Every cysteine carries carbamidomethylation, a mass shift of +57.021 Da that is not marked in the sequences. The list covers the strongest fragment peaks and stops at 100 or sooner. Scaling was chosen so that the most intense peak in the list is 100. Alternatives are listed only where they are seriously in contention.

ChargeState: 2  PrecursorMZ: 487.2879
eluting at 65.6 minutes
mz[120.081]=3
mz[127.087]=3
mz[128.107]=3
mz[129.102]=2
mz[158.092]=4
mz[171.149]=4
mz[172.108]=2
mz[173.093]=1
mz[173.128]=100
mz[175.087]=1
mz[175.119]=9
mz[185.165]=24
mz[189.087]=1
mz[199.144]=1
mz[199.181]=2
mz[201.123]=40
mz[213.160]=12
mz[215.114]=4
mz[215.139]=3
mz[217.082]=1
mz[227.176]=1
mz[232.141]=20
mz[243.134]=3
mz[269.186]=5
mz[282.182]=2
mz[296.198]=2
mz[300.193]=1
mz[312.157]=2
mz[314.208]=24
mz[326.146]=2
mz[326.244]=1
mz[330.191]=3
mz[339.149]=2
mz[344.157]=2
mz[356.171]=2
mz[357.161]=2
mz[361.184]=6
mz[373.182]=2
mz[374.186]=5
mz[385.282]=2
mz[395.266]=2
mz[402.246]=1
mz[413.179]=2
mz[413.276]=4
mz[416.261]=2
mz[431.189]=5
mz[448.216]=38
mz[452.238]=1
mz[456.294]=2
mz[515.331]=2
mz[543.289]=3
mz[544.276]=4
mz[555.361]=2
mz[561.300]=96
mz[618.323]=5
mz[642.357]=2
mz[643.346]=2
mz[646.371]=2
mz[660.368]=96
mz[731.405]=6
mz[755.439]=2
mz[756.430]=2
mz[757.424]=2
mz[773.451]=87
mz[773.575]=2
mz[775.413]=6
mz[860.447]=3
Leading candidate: SIIVLSEGR, probability 0.99
Elemental formula: C42H76N12O14; Calculated monoisotopic mass: 972.5604 Da; Precursor error: +0.9 ppm; Share of listed intensity explained: 87%; Cleavages seen: 7 of 8; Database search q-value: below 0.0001; From protein: Adenosylhomocysteinase (ahcY, P9WGV3); Species: Mycobacterium tuberculosis
Assigned peaks:
175.119 → y1
232.141 → y2
361.184 → y3
448.216 → y4
561.300 → y5
660.368 → y6
773.451 → y7
201.123 → b2
314.208 → b3
413.276 → b4
158.092 → y1-NH3
215.114 → y2-NH3
344.157 → y3-NH3
431.189 → y4-NH3
543.289 → y5-H2O
544.276 → y5-NH3
642.357 → y6-H2O
643.346 → y6-NH3
755.439 → y7-H2O
756.430 → y7-NH3
296.198 → b3-H2O
395.266 → b4-H2O
173.128 → a2
385.282 → a4
185.165 → internal-IV-CO
189.087 → internal-SE-CO
199.181 → internal-II-CO
213.160 → internal-IV
217.082 → internal-SE
227.176 → internal-II
282.182 → internal-VLS-H2O
300.193 → internal-VLS
326.244 → internal-IIV
Probable co-eluting peptide: VVEMVGALR, charge 2, m/z 487.28; its peaks: b2 199.144, y4 416.261, y5 515.331, y6 646.371, y7 775.413

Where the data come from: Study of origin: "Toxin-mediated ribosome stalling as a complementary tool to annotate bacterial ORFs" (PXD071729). The sample was taken from Mycobacterium tuberculosis H37Rv. Proteins were digested with trypsin. Instrument = Orbitrap Eclipse.